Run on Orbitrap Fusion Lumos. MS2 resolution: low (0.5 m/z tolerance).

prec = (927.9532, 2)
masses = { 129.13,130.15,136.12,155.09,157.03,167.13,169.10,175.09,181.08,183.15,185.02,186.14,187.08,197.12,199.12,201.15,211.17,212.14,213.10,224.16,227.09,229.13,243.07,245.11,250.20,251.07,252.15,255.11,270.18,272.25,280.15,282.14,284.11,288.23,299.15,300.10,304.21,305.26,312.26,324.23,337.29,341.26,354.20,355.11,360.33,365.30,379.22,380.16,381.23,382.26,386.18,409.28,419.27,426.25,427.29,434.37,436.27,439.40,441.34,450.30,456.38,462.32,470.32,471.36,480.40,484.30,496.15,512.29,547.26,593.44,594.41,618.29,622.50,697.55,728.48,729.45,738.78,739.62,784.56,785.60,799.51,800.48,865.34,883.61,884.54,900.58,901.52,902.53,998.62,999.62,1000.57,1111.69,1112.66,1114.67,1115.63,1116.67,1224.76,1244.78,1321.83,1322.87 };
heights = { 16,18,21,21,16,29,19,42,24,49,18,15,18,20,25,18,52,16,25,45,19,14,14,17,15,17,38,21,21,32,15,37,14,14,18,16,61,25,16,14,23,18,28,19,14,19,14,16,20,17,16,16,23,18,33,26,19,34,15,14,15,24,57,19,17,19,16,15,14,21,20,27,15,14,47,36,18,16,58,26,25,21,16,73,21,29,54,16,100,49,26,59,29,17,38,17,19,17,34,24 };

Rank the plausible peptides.
DPS[+79.9663]PGPLIDVSNIPTPR (confident)

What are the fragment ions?
m/z 175.09: y1
m/z 213.10: b2
m/z 272.25: y2
m/z 282.14: b3-H3PO4
m/z 379.22: b4-H3PO4
m/z 380.16: b3
m/z 436.27: b5-H3PO4
m/z 470.32: y4
m/z 471.36: y4 iso1
m/z 697.55: y6
m/z 784.56: y7
m/z 785.60: y7 iso1
m/z 883.61: y8
m/z 884.54: y8 iso1
m/z 998.62: y9
m/z 999.62: y9 iso1
m/z 1111.69: y10
m/z 1112.66: y10 iso1
m/z 1224.76: y11
m/z 1321.83: y12
m/z 1322.87: y12 iso1

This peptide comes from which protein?
Exocyst complex component 4 (Exoc4, O35382), residues 224 to 240.